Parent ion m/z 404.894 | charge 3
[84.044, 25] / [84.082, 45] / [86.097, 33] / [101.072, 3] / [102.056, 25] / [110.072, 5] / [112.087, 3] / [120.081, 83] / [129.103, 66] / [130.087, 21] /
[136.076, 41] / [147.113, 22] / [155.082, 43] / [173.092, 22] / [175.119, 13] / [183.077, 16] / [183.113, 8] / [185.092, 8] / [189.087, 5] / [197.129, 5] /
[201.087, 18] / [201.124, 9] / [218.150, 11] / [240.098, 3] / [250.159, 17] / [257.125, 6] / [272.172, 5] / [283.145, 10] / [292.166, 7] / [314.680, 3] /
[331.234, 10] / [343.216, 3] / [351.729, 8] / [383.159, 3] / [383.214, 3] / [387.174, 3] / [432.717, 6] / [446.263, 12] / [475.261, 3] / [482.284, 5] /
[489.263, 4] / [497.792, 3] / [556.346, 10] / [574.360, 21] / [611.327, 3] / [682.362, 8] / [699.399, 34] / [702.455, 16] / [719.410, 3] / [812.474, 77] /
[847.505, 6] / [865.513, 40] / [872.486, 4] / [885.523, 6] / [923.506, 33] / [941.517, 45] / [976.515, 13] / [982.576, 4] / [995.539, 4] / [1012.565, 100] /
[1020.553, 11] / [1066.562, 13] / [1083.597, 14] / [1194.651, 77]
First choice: EAFYKKDLAK, probability 99%
Matched intensity: 59%
Bond coverage: 8 of 9
Residues the ladder does not order: E1-A2
Annotated peaks:
- 147.113: y1
- 218.150: y2
- 331.234: y3
- 446.263: y4
- 574.360: y5
- 702.455: y6
- 351.729: y6^2+
- 865.513: y7
- 1012.565: y8
- 201.087: b2
- 995.539: b8
- 1066.562: b9
- 129.103: y1-H2O
- 130.087: y1-NH3
- 201.124: y2-NH3
- 556.346: y5-H2O
- 343.216: y6-NH3^2+
- 847.505: y7-H2O
- 497.792: y8-H2O^2+
- 183.077: b2-H2O
- 432.717: b7-H2O^2+
- 489.263: b8-H2O^2+
- 102.056: a1
- 173.092: a2
- 292.166: internal YK
- 84.044: imm E-H2O
- 84.082: imm K-NH3
- 86.097: imm L/I
- 120.081: imm F
- 136.076: imm Y

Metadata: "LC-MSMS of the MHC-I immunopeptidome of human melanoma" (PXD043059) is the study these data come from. The sample originates from Homo sapiens. Sample details: extract: MHC class I immunoprecipitated peptides. The peptides were analyzed without enzymatic digestion. Spectrometer: orbitrap.